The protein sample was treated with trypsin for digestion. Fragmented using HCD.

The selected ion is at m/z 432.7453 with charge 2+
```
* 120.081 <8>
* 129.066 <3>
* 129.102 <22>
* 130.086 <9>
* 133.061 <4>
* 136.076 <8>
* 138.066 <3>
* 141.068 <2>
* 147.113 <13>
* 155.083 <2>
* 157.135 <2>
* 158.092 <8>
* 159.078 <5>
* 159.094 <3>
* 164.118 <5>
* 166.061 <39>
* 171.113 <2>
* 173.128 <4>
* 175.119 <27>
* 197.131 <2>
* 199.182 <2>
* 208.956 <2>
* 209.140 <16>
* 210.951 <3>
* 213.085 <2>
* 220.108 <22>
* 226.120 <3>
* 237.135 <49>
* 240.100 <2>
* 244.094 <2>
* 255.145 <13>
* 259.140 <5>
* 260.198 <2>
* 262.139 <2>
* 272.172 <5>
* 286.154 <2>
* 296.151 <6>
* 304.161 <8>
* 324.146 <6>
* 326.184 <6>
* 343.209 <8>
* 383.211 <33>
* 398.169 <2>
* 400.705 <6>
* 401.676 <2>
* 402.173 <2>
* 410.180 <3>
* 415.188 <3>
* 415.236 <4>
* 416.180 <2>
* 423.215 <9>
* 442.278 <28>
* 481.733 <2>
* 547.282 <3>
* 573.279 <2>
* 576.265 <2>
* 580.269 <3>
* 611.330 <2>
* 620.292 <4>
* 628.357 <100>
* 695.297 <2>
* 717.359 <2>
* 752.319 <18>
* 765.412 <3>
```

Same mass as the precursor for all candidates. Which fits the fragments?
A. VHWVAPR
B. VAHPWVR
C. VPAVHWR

Option A: VHWVAPR.

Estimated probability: 99%
Peaks accounted for: 628.357: y5+; 237.135: b2+; 383.211: y6++; 442.278: y4+; 175.119: y1+; 209.140: a2+; 255.145: y2-NH3+; 423.215: b3+; 158.092: y1-NH3+; 343.209: y3+; 296.151: internal-HW-CO; 324.146: internal-HW; 326.184: y3-NH3+; 272.172: y2+; 159.094: immonium W; 765.412: y6+; 611.330: y5-NH3+; 171.113: internal-VA; 286.154: internal-WV